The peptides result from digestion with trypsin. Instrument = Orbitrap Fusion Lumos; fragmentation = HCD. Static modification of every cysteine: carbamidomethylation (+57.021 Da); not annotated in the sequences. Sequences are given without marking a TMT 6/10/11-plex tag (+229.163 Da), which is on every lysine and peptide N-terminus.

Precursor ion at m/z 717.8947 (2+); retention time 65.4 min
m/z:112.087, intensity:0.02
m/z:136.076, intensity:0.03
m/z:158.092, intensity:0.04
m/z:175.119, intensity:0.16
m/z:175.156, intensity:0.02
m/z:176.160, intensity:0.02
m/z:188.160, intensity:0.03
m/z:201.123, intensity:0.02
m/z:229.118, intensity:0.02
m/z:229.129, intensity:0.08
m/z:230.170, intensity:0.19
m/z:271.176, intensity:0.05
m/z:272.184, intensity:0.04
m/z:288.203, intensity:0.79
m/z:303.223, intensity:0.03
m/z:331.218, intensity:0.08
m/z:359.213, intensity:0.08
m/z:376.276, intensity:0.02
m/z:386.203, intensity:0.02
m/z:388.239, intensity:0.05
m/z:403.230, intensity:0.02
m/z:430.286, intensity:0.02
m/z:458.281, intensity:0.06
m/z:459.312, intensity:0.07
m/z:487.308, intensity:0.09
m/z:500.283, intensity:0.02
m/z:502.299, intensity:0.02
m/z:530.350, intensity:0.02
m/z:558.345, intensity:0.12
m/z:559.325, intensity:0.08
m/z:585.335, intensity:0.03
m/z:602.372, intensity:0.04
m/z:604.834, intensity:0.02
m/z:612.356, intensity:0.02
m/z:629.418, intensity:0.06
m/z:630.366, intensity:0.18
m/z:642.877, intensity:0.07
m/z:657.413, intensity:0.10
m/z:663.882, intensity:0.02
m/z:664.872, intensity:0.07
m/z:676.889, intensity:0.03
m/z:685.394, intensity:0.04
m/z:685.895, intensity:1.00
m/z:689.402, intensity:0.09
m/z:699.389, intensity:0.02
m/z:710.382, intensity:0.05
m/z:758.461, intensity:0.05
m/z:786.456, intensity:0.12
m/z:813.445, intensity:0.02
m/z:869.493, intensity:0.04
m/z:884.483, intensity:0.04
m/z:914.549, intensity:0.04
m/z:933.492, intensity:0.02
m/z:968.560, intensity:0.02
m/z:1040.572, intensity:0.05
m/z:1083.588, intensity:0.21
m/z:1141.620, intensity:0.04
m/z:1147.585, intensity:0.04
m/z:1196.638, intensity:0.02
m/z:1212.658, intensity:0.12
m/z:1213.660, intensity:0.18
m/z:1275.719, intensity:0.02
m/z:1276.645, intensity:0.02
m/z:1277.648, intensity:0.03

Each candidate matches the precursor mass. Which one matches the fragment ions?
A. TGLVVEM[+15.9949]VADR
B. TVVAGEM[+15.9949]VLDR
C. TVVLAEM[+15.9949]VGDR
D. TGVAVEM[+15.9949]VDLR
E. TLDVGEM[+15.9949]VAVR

D; TGVAVEM[+15.9949]VDLR. The counts of b and y ions that match are 3 for A, 8 for B, 3 for C, 12 for D and 3 for E.

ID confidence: 0.99
Peak labels: 175.119 -> y1 +R | 288.203 -> y2 +L | 403.230 -> y3 +D | 502.299 -> y4 +V | 331.218 -> b1 +T | 388.239 -> b2 +G | 487.308 -> b3 +V | 558.345 -> b4 +A | 657.413 -> b5 +V | 786.456 -> b6 +E | 933.492 -> b7 +M[+15.9949] | 1147.585 -> b9 +VD | 158.092 -> y1-NH3 | 271.176 -> y2-NH3 | 386.203 -> y3-NH3 | 585.335 -> y5-CH4SO | 813.445 -> y7-CH4SO | 884.483 -> y8-CH4SO | 1040.572 -> y10-CH4SO | 869.493 -> b7-CH4SO | 968.560 -> b8-CH4SO | 1083.588 -> b9-CH4SO | 303.223 -> a1 | 459.312 -> a3 | 530.350 -> a4 | 629.418 -> a5 | 758.461 -> a6 | 685.895 -> precursor-CH4SO++ | 112.087 -> immonium R-NH3 | 230.170 -> intact tag